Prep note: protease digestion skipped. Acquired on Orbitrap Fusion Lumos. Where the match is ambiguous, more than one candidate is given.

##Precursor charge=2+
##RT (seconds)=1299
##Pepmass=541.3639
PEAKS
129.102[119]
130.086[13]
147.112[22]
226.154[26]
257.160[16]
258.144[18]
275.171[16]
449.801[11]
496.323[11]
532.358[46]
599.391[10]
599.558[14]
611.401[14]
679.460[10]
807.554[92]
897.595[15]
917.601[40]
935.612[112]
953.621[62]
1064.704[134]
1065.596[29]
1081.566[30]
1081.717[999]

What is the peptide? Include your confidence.
ALKRPIKQK (99%)

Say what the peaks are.
- y1, 147.112
- y2, 275.171
- y7, 897.595
- b6, 679.460
- b7, 807.554
- b8, 935.612
- y1-H2O, 129.102
- y1-NH3, 130.086
- y2-H2O, 257.160
- y2-NH3, 258.144
- b8-H2O, 917.601
- precursor-H2O 2+, 532.358
- precursor, 1081.717

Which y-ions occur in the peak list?
y1, y2 and y7.

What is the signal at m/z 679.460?
m/z 679.460 is labelled b6, which refers to the first 6 residues (ALKRPI), charge 1+.

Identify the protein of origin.
SWI/SNF-related matrix-associated actin-dependent regulator of chromatin subfamily D member 1 (SMARCD1, Q96GM5), residues 171 to 179.

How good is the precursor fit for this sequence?
The m/z should be 541.3639 in theory, so the error is +0.1 ppm.